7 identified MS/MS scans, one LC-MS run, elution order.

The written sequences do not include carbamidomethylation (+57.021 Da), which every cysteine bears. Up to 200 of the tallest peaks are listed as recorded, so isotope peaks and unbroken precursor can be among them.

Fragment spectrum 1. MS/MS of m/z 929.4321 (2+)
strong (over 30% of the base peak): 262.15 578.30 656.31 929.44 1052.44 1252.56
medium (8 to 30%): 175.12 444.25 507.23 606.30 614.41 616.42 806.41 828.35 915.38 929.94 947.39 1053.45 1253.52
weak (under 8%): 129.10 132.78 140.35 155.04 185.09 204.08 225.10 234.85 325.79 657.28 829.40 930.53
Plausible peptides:
- GPGASHVTVHSGDAAHDSR [0.90]
PTMs: none
Bonds covered: 8 of 18
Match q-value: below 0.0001
Neutral mass: 1856.850 Da
Assigned peaks: 175.12 = y1, 225.10 = int(SH), 262.15 = y2, 507.23 = b6, 578.30 = a7, 606.30 = b7, 656.31 = y6, 806.41 = b9, 828.35 = y8, 915.38 = y9, 1052.44 = y10, 1053.45 = y10 isotope, 1252.56 = y12

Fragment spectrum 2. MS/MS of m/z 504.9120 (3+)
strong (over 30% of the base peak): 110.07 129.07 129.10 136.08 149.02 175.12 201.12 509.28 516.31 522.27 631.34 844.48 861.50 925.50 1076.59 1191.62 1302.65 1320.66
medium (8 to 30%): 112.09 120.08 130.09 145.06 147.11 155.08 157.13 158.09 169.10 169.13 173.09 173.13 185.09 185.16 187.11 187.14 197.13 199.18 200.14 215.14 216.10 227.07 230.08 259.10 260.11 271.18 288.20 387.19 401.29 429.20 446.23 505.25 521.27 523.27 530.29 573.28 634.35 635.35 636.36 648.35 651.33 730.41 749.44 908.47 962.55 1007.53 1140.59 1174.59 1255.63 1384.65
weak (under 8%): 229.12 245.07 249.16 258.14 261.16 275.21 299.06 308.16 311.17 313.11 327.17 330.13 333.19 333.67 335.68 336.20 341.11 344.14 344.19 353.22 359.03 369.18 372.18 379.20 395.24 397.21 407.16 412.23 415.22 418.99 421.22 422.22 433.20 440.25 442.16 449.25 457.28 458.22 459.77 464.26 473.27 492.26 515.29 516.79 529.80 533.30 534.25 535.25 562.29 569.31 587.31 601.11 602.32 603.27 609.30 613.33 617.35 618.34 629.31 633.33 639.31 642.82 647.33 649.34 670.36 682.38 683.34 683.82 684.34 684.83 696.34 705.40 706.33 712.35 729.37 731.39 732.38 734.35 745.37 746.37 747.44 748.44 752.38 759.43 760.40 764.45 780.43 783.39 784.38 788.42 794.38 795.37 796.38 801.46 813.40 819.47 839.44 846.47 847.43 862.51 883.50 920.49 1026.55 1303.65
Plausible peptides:
- GAEDNTPVRPPGM[Oxidation]R [0.90]
PTMs: oxidation on M13
Bonds covered: 8 of 13
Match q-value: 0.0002
Neutral mass: 1511.714 Da
Assigned peaks: 112.09 = imm. R-NH3, 129.07 = b2, 158.09 = y1-NH3, 175.12 = y1, 412.23 = y4-CH4SO, 509.28 = y5-CH4SO, 562.29 = y10-NH3++, 573.28 = y5, 683.82 = y12-H2O++, 712.35 = y6-NH3, 729.37 = y6, 764.45 = y7-CH4SO, 908.47 = y8-NH3, 925.50 = y8, 962.55 = y9-CH4SO, 1026.55 = y9, 1076.59 = y10-CH4SO, 1140.59 = y10, 1191.62 = y11-CH4SO, 1255.63 = y11, 1320.66 = y12-CH4SO, 1384.65 = y12

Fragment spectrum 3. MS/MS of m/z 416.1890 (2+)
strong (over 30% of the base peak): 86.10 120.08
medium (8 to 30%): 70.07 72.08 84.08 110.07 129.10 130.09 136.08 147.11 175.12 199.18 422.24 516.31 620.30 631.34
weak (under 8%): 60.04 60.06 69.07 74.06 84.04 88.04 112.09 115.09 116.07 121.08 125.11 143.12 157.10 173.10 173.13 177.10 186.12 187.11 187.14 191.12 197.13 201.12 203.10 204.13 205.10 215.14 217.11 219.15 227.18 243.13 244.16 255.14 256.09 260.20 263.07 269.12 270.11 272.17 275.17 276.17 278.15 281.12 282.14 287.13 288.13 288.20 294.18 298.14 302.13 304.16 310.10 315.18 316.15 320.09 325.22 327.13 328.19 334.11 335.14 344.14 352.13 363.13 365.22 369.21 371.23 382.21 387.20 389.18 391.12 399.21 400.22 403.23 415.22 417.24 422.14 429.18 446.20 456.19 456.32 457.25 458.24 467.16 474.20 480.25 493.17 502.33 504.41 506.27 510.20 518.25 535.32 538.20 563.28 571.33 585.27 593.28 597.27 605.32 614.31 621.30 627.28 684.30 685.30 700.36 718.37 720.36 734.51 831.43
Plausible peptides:
- FGM[Oxidation]DAFK [0.99]
PTMs: oxidation on M3
Bonds covered: 6 of 6
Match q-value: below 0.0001
Neutral mass: 830.363 Da
Assigned peaks: 84.08 = imm. K-NH3, 88.04 = imm. D, 120.08 = imm. F, 121.08 = imm. F isotope, 129.10 = y1-H2O, 130.09 = y1-NH3, 147.11 = y1, 177.10 = a2, 205.10 = b2, 288.13 = b3-CH4SO, 294.18 = y2, 320.09 = int(GM[Oxidation]D), 334.11 = int(M[Oxidation]DA), 352.13 = b3, 365.22 = y3, 467.16 = b4, 474.20 = b5-CH4SO, 480.25 = y4, 563.28 = y5-CH4SO, 620.30 = y6-CH4SO, 621.30 = y6-CH4SO isotope, 627.28 = y5, 684.30 = y6, 685.30 = y6 isotope

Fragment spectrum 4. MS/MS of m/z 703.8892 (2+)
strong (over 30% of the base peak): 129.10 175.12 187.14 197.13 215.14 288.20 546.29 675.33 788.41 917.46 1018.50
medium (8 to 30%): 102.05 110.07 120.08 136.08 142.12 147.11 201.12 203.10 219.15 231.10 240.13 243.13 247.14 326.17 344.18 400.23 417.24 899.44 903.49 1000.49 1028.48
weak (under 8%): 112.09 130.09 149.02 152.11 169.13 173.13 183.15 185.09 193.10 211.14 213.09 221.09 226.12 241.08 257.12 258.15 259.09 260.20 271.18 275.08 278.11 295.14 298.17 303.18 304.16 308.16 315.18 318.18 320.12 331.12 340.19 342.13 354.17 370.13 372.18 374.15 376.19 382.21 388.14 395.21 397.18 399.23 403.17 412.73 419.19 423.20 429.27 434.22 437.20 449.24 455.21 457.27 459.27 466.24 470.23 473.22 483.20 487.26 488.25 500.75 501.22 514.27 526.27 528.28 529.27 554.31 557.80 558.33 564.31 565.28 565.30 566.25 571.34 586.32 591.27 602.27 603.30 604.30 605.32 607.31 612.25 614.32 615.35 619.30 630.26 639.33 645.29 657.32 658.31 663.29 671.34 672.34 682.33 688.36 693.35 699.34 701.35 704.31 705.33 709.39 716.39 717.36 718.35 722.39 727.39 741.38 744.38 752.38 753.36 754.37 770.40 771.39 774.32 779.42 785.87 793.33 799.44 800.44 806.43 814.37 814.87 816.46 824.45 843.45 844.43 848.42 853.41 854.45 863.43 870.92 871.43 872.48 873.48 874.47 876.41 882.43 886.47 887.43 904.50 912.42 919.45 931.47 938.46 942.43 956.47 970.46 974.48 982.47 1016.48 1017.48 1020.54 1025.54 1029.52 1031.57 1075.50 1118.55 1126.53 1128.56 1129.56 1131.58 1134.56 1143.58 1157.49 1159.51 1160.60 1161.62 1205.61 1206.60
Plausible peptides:
- FVEKPIEFVGNK [0.90]
PTMs: none
Bonds covered: 8 of 11
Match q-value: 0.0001
Neutral mass: 1405.764 Da
Assigned peaks: 102.05 = imm. E, 120.08 = imm. F, 129.10 = y1-H2O, 130.09 = y1-NH3, 147.11 = y1, 219.15 = a2, 247.14 = b2, 318.18 = y3, 376.19 = b3, 395.21 = y7-NH3++, 399.23 = y4-H2O, 417.24 = y4, 487.26 = b4-NH3, 488.25 = b4-NH3 isotope, 564.31 = y5, 565.30 = b10-NH3++, 693.35 = y6, 843.45 = b7, 886.47 = y8-NH3, 903.49 = y8, 904.50 = y8 isotope
Likely also present: SNADFGVIHYAGR (2+), giving 175.12 = y1, 303.18 = y3, 603.30 = y5, 872.48 = y8, 1205.61 = y11

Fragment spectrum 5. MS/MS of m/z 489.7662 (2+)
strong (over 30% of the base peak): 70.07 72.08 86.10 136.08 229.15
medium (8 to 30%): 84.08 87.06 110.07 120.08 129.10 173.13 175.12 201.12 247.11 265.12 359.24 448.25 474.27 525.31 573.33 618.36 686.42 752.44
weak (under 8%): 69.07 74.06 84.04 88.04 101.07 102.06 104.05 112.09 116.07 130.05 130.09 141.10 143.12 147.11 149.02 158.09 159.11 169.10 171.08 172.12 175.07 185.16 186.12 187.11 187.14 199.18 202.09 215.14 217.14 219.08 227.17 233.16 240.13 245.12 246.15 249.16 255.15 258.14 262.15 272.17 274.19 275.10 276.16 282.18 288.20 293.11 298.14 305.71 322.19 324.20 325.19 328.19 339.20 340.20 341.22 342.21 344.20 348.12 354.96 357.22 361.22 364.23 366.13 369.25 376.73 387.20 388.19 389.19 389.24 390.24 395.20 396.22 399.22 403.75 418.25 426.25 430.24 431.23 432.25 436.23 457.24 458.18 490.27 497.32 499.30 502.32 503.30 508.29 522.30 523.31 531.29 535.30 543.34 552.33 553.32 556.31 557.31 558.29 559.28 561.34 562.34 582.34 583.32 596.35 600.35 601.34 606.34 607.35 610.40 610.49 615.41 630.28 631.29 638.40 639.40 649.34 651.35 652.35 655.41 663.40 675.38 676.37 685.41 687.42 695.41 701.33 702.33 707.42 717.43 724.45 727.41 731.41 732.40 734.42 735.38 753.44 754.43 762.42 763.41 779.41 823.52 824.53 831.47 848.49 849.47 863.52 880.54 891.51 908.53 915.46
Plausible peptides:
- EYLVDLAR [0.99]
PTMs: none
Bonds covered: 6 of 7
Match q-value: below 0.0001
Neutral mass: 977.518 Da
Assigned peaks: 72.08 = imm. V, 84.04 = imm. E-H2O, 86.10 = imm. L/I, 88.04 = imm. D, 102.06 = a1, 112.09 = imm. R-NH3, 136.08 = imm. Y, 158.09 = y1-NH3, 175.12 = y1, 246.15 = y2, 265.12 = a2, 275.10 = b2-H2O, 293.11 = b2, 328.19 = int(LVD), 342.21 = y3-NH3, 359.24 = y3, 388.19 = b3-H2O, 399.22 = int(VDLA), 457.24 = y4-NH3, 474.27 = y4, 573.33 = y5, 686.42 = y6, 687.42 = y6 isotope, 831.47 = y7-H2O
Likely also present: SIRPAINVGLSVSR (3+), giving 201.12 = b2, 262.15 = y2, 357.22 = b3, 361.22 = y3, 448.25 = y4, 525.31 = b5, 561.34 = y5, 618.36 = y6, 638.40 = b6, 717.43 = y7, 752.44 = b7, 908.53 = b9

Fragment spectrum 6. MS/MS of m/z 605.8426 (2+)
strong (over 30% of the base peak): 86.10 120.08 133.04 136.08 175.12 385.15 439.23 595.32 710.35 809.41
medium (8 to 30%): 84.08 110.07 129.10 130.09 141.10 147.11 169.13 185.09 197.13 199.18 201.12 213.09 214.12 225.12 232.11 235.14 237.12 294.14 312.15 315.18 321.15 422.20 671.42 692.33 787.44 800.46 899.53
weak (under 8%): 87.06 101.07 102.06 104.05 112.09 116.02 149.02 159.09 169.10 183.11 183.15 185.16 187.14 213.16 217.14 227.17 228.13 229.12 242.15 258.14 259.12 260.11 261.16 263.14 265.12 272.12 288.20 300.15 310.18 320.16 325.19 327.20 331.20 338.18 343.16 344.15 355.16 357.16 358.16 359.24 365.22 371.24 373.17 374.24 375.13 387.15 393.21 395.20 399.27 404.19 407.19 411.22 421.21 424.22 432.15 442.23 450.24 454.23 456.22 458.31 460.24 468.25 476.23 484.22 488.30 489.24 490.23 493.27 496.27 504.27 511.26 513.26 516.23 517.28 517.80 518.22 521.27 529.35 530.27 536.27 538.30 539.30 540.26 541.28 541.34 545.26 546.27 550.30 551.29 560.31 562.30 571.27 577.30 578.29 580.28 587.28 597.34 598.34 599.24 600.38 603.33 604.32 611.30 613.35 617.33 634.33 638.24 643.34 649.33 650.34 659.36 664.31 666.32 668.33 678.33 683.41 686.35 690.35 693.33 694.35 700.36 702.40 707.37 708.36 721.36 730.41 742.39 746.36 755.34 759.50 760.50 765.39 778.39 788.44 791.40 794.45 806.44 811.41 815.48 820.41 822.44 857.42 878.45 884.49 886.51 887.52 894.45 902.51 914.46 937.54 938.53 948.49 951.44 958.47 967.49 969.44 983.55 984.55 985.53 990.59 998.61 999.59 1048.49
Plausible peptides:
- DPVVEAAAVALR [0.99]
PTMs: none
Bonds covered: 10 of 11
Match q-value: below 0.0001
Neutral mass: 1209.671 Da
Assigned peaks: 86.10 = imm. L/I, 102.06 = imm. E, 112.09 = imm. R-NH3, 175.12 = y1, 185.09 = a2, 213.09 = b2, 214.12 = int(AAA), 272.12 = int(EAA), 288.20 = y2, 294.14 = b3-H2O, 300.15 = int(VEA), 312.15 = b3, 359.24 = y3, 393.21 = b4-H2O, 411.22 = b4, 458.31 = y4, 529.35 = y5, 540.26 = b5, 600.38 = y6, 611.30 = b6, 671.42 = y7, 800.46 = y8, 899.53 = y9
Likely also present: QLCVDGVTYR (2+), giving 242.15 = b2, 338.18 = y2, 439.23 = y3, 538.30 = y4, 595.32 = y5, 710.35 = y6, 809.41 = y7, 969.44 = y8

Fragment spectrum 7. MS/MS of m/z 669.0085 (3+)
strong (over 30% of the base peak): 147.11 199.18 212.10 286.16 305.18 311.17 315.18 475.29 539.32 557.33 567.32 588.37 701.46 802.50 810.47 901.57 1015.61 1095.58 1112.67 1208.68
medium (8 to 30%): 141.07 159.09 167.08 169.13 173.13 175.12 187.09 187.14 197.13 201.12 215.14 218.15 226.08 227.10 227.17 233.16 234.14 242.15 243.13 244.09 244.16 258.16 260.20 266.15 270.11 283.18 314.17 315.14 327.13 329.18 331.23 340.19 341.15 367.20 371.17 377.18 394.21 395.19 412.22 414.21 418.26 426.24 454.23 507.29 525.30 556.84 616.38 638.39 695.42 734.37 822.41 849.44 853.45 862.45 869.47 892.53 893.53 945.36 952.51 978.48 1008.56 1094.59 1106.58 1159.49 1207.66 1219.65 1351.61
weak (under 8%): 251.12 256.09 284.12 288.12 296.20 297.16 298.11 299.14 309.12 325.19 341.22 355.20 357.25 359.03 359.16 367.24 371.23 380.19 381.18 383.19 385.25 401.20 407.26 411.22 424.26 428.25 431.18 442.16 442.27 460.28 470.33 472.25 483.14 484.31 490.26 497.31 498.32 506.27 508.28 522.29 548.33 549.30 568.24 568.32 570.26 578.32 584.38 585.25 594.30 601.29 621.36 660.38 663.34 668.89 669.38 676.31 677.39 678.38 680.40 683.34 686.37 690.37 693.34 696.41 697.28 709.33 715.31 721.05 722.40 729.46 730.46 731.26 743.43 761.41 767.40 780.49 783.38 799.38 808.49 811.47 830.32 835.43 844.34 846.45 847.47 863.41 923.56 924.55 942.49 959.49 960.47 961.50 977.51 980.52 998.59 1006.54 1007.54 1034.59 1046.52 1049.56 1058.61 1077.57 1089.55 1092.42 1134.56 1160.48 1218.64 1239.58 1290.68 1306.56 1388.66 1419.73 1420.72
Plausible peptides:
- NAESAIEALKEYEPEIAK [0.90]
PTMs: none
Bonds covered: 12 of 17
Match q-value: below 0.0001
Neutral mass: 2004.004 Da
Assigned peaks: 147.11 = y1, 201.12 = y2-NH3, 218.15 = y2, 298.11 = b3-NH3, 331.23 = y3, 442.27 = y4-H2O, 460.28 = y4, 539.32 = y5-H2O, 557.33 = y5, 663.34 = precursor-NH3+++, 686.37 = y6, 849.44 = y7, 960.47 = y8-H2O, 978.48 = y8, 1089.55 = y9-NH3, 1106.58 = y9, 1219.65 = y10, 1290.68 = y11, 1419.73 = y12
Likely also present: VWQIPEGGLLPK (2+), giving 244.16 = y2, 286.16 = b2, 357.25 = y3, 414.21 = b3, 470.33 = y4, 584.38 = y6, 810.47 = y8, 923.56 = y9, 980.52 = b9

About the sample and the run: The sample material stems from Schistosoma mansoni. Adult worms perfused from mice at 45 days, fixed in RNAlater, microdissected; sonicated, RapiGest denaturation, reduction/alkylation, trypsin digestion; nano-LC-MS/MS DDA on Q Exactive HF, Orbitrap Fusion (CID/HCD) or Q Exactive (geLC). Protease used: trypsin.